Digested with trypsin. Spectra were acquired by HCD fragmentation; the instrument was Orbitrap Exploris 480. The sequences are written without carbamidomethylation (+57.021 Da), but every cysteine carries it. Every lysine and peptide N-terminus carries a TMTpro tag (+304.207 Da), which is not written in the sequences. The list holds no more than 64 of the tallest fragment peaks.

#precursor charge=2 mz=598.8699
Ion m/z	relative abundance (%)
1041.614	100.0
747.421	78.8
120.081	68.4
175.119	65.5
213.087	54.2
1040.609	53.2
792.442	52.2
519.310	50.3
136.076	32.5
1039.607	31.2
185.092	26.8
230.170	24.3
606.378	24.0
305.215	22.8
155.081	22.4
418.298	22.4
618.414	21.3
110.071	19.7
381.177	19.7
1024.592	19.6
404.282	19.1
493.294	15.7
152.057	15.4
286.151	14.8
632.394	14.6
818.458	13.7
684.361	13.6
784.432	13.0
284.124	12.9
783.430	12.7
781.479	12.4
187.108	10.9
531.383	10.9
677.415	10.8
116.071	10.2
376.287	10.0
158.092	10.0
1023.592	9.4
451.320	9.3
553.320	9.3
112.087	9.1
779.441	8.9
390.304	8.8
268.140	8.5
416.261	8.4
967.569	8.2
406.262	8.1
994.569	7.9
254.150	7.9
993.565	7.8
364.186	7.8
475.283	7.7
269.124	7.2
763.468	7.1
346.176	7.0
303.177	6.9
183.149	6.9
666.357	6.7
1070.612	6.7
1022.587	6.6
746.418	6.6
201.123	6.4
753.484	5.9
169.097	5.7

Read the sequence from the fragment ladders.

Precursor m/z 598.8699 at 2+ works out to 1195.725 Da neutral mass.

y ladder, read from the C-terminal end, beginning with water plus a proton (19.018):
y1 175.119: +156.101 = R
y2 303.177: +128.058 = Q
y3 416.261: +113.084 = L/I
y5 666.357: +250.096 = a gap that could be S + Y
y6 779.441: +113.084 = L/I
Whole peptide (MH+) minus the last y ion: 417.29 = L/I with the terminal +304.21

b ladder from the N-terminus, baseline proton = 1.007:
b1 418.298: +417.291 = L/I with the terminal +304.21
b2 531.383: +113.085 = L/I
b3 618.414: +87.031 = S
b4 781.479: +163.065 = Y
From the last b ion to the whole peptide (MH+ - H2O): 397.24 = a gap that this step does not resolve

So the match is LLSYIQR, and its mass works out to 1195.725 Da. Note that the steps do not separate L from I.

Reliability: 0.99
Matched peaks: {"immonium R-NH3": 112.087, "immonium Y": 136.076, "y1-NH3": 158.092, "y1": 175.119, "y2-NH3": 286.151, "y2": 303.177, "intact tag": 305.215, "a1": 390.304, "y3": 416.261, "b1": 418.298, "b2": 531.383, "b3": 618.414, "y5": 666.357, "a4": 753.484, "b4-H2O": 763.468, "y6": 779.441, "b4": 781.479}